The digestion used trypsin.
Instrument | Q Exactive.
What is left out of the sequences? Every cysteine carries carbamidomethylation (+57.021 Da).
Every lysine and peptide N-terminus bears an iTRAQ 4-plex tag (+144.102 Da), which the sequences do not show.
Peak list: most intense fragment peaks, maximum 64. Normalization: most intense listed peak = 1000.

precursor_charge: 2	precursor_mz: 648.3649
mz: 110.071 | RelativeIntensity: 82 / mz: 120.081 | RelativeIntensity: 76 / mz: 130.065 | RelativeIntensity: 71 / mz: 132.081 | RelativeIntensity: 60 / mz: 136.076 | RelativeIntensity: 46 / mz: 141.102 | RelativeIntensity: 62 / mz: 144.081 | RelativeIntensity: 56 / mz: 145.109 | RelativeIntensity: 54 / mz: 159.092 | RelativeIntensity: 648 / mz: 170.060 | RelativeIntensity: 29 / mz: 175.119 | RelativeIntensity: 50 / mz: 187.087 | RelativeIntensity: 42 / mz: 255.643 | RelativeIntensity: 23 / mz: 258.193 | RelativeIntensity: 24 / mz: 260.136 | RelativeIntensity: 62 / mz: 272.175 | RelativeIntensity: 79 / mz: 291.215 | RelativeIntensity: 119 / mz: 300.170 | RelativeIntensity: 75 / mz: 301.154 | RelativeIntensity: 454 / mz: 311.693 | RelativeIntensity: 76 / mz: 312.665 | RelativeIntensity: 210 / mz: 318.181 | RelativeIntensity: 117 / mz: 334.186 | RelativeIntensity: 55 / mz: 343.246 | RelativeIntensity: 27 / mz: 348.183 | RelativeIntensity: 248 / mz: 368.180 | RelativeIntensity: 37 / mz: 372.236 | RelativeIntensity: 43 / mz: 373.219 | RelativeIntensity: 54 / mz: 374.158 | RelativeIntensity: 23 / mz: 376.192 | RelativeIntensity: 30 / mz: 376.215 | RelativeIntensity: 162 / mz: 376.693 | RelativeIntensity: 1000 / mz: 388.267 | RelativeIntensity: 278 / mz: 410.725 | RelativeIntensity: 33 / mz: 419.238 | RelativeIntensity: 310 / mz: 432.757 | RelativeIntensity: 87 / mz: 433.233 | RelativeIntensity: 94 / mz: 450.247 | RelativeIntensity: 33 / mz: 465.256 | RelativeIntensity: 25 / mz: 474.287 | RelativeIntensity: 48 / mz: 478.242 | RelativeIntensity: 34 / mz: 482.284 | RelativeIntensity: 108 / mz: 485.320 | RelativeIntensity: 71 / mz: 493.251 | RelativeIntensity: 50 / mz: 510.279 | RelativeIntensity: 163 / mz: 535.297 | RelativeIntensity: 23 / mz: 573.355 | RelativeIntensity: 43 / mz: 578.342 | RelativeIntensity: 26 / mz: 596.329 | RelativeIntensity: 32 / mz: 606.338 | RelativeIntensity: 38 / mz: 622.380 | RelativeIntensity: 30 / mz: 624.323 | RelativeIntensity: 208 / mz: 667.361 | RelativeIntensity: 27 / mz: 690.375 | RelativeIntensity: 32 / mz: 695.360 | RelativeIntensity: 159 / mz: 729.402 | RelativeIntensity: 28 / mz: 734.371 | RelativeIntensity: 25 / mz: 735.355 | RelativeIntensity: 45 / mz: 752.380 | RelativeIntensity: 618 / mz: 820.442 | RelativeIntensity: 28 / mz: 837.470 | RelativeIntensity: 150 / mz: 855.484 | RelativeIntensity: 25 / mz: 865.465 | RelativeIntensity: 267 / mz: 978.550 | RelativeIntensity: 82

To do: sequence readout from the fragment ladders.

At charge 2+, a precursor m/z of 648.3649 gives a neutral mass of 1294.715 Da.

b ions in order from the N-terminus, measured from a proton (1.007):
b1 260.136: +259.129 = D with the terminal +144.10
b2 373.219: +113.083 = L/I
b3 510.279: +137.060 = H
b4 624.323: +114.044 = N
b5 695.360: +71.037 = A
b6 752.380: +57.020 = G
b7 865.465: +113.085 = L/I
b8 978.550: +113.085 = L/I
(MH+ - H2O) less the final b ion: 299.16 = maybe L/I + W; order not shown

From these steps alone: DLHNAGLL(299.16 Da). I and L are not distinguished.

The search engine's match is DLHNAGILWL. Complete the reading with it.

The gap of 299.16 is WL, calculated 299.163.
Peptide mass: 1294.716 Da (calculated).

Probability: 0.99
What each peak is:
110.071  immonium H
145.109  whole tag
159.092  immonium W
260.136  b_1
300.170  y_2-H2O
318.181  y_2
348.183  b_5²⁺
368.180  b_6-NH3²⁺
373.219  b_2
376.693  b_6²⁺
433.233  b_7²⁺
482.284  a_3
510.279  b_3
596.329  a_4
624.323  b_4
667.361  a_5
695.360  b_5
734.371  b_6-H2O
735.355  b_6-NH3
752.380  b_6
837.470  a_7
865.465  b_7
978.550  b_8